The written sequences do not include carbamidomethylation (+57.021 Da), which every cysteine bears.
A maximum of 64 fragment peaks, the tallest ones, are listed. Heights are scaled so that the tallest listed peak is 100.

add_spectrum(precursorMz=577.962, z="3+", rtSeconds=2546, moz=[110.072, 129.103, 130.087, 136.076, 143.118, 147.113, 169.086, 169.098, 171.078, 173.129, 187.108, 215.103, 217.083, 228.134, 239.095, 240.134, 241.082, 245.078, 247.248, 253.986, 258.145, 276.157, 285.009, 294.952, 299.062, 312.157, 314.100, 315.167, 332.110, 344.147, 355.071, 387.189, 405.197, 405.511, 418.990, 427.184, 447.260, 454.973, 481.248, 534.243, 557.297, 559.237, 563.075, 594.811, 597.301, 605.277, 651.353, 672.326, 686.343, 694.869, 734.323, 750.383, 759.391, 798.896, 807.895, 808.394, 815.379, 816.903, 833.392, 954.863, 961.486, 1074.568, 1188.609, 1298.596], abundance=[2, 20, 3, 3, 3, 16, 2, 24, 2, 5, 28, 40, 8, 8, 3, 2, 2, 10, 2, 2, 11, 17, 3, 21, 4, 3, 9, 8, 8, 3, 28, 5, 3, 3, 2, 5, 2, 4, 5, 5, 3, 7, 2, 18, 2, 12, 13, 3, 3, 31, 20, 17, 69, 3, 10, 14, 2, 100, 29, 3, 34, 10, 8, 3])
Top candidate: VDESLNIKVEAEEEK
Est. probability: 99%
Next best: none
Elemental formula: C73H122N18O30 | Theoretical neutral mass: 1730.8574 Da | From protein: AT-rich interactive domain-containing protein 4B (ARID4B, Q4LE39) | Location: 510-524 | Species: Homo sapiens | Precursor neutral mass: 1730.864 Da | Order not shown by the fragments: none
Identified fragments: [(129.103, "y(1)-H2O"), (130.087, "y(1)-NH3"), (147.113, "y(1)"), (187.108, "a(2)"), (215.103, "b(2)"), (217.083, "int. ES"), (228.134, "int. LN"), (245.078, "int. DE"), (258.145, "y(2)-H2O"), (276.157, "y(2)"), (314.100, "int. DES-H2O"), (315.167, "int. SLN"), (332.110, "int. DES"), (344.147, "b(3)"), (387.189, "y(3)-H2O"), (405.197, "y(3)"), (481.248, "y(8)²⁺"), (534.243, "y(4)"), (594.811, "y(10)²⁺"), (605.277, "y(5)"), (651.353, "y(11)²⁺"), (694.869, "y(12)²⁺"), (734.323, "y(6)"), (750.383, "y(13)-H2O²⁺"), (759.391, "y(13)²⁺"), (807.895, "y(14)-H2O²⁺"), (808.394, "y(14)-NH3²⁺"), (815.379, "y(7)-H2O"), (816.903, "y(14)²⁺"), (833.392, "y(7)"), (961.486, "y(8)"), (1074.568, "y(9)"), (1188.609, "y(10)")]

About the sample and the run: Taxonomy: Homo sapiens. The peptides come from proteins digested with trypsin. The experiment used HCD for fragmentation.